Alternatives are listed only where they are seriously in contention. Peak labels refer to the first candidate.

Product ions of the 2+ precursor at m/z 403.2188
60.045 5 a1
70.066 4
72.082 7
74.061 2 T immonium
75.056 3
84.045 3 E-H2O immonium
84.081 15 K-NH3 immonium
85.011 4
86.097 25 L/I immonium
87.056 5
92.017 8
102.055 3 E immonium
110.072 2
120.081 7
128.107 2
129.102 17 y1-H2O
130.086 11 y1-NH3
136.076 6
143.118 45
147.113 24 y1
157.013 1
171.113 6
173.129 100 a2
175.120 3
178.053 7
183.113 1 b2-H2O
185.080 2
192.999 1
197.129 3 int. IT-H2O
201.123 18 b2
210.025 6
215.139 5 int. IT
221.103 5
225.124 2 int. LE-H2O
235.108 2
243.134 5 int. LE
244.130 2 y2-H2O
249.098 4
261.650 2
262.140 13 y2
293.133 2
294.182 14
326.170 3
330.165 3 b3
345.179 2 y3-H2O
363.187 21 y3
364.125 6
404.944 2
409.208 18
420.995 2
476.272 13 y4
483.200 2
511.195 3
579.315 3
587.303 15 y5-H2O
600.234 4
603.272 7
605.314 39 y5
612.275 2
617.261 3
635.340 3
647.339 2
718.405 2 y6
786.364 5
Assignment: SLEITDK (0.99)
Mods: none
Molecular formula: C34H60N8O14
Calculated mass: 804.4229 Da
Error: +0.2 ppm
Intensity explained: 62%
Backbone bonds with an ion: 6 of 6

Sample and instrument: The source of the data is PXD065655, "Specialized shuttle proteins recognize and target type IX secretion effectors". The origin of the sample is Flavobacterium johnsoniae. Recorded for this sample: strain: CJ1827 (streptomycin-resistant derivative of ATCC 17061); material: cell lysate; medium: Casitone Yeast Extract (CYE); extract: anti-GFP co-immunoprecipitation after DSSO cross-linking. Digested with trypsin. Acquisition instrument: Q Exactive Plus. Peaks come from MaxQuant's processed lists, in which most multiply charged fragments are given as 1+.